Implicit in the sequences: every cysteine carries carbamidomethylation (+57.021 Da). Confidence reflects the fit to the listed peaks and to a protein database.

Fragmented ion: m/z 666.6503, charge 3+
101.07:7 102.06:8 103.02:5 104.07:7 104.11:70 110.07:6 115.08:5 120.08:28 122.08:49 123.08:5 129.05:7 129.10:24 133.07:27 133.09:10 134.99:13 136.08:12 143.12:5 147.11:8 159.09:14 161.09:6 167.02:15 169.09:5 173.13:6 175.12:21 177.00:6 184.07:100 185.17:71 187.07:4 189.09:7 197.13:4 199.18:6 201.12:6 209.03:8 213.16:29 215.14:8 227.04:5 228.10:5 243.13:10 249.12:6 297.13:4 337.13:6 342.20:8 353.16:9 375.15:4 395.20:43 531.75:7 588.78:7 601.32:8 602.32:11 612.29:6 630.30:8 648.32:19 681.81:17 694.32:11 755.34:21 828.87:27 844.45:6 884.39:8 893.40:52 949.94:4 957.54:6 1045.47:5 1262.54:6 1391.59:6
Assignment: VIEFFGENPRDSPDYGR
Conf.: 0.99
Runners-up: -
Elemental formula: C89H128N24O29
Calculated mass: 1996.9279 Da
Share of listed intensity explained: 40%
Cleavages seen: 10 of 16
Measured neutral mass: 1996.929 Da
Ion assignments:
ion	m/z
Imm-E	102.06
Imm-F	120.08
Imm-Y	136.08
y1	175.12
a2	185.17
b2	213.16
b3	342.20
y3	395.20
y9(2+)	531.75
y10(2+)	588.78
y12(2+)	681.81
y6	694.32
y13(2+)	755.34
y14(2+)	828.87
y15-18(2+)	884.39
y15(2+)	893.40
y16(2+)	949.94
y9-17	1045.47

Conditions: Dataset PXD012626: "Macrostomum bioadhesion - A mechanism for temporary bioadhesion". The biological source of the sample is Macrostomum lignano. Conditions of this sample: strain: DV1. The protease used was trypsin. These are HCD spectra acquired on Q Exactive.